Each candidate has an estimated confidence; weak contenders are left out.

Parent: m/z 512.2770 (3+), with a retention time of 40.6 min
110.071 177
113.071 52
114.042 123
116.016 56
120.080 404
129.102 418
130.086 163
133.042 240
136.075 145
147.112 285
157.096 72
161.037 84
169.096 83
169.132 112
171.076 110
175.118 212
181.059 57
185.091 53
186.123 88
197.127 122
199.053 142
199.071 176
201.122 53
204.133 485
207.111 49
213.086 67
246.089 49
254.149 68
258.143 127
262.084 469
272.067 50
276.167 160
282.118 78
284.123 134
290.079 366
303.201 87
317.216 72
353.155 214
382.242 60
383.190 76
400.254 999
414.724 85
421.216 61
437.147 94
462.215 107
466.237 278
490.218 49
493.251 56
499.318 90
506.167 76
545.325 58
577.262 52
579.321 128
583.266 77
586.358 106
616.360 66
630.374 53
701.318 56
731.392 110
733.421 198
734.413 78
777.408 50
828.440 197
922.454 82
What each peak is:
- 147.112: y1
- 317.216: y3
- 545.325: y5
- 616.360: y6
- 731.392: y7
- 828.440: y8
- 414.724: y8²⁺
- 282.118: b3
- 353.155: b4
- 466.237: b5
- 579.321: b6
- 129.102: y1-H2O
- 130.086: y1-NH3
- 284.123: int. PDA
- 383.190: int. PDAV
- 583.266: int. PDAVEA
- 110.071: imm(H)
First choice: SGHALLQPDAVEAVK
Match probability: 99%
PTMs: none
Chemical formula: C67H111N19O22
Calculated mass: 1533.8151 Da
Precursor error: -3.9 ppm
Share of listed intensity explained: 28%
Protein: hydroxymethylpyrimidine kinase (thiD, A0A0K2G988)
Precursor neutral mass: 1533.809 Da

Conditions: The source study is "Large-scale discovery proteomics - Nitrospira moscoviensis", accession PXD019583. Biological source: Nitrospira moscoviensis. enzyme=trypsin. These spectra were measured on Q Exactive.